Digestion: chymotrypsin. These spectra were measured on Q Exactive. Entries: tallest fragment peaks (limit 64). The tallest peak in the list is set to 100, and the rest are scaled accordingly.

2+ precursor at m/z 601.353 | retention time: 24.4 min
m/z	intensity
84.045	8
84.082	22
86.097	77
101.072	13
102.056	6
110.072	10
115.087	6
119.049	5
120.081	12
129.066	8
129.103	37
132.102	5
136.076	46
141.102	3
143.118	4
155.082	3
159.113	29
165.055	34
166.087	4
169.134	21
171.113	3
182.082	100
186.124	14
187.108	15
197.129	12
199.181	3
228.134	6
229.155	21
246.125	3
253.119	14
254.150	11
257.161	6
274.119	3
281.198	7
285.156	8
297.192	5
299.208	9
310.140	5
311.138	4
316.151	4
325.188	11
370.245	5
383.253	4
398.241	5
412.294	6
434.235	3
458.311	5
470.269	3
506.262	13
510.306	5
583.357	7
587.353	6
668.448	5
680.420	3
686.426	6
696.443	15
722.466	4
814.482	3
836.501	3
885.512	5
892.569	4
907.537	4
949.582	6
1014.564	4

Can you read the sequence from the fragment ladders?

The precursor, m/z 601.353 with charge state 2+, has neutral mass 1200.691 Da.

y series, read from the C-terminus, beginning at water plus a proton (19.018):
y1 182.082: +163.064 = Y
y2 253.119: +71.037 = A
y3 310.140: +57.021 = G
y5 506.262: +196.122 = perhaps P + V (order unknown)
Delta mass, final y ion to intact peptide (MH+): 695.44 = an unread stretch

b ladder as read from the N-terminus, with a proton (1.007) as the base:
b2 186.124: +185.117 = perhaps G + K (order unknown)
b3 299.208: +113.084 = L/I
b4 412.294: +113.086 = L/I
b 583.357: +171.063 = perhaps G + N (order unknown)
b 696.443: +113.086 = L/I
b 892.569: +196.126 = perhaps P + V (order unknown)
b 949.582: +57.013 = G
End of the b ladder to MH+ - H2O: 234.11 = perhaps A + Y, or F + S, or H + P (order unknown)

Together the steps give [185.117]LL[171.063]L[196.126]GAY, with each open stretch written as its mass. L stands for leucine or isoleucine, which have the same mass.

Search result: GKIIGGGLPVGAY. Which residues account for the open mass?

185.117 Da is GK, whose residues add up to 185.116.
171.063 Da is GGG, whose residues add up to 171.064.
196.126 Da is PV, whose residues add up to 196.121.
The whole peptide comes to 1200.687 Da, against 1200.691 measured.

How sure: secure
Assignments: 84.08 Imm-K-NH3, 86.10 Imm-L/I, 101.07 GA-CO internal, 129.07 GA internal, 136.08 Imm-Y, 143.12 IG-CO internal, 169.13 PV-CO internal, 171.11 IG internal, 182.08 y1+, 186.12 b2+, 197.13 PV internal, 228.13 IGG internal, 253.12 y2+, 254.15 PVG internal, 281.20 b3-H2O+, 285.16 IGGG internal, 299.21 b3+, 310.14 y3+, 325.19 GGLP internal, 412.29 b4+, 506.26 y5+, 583.36 b7+, 668.45 a8+, 696.44 b8+, 892.57 b10+, 949.58 b11+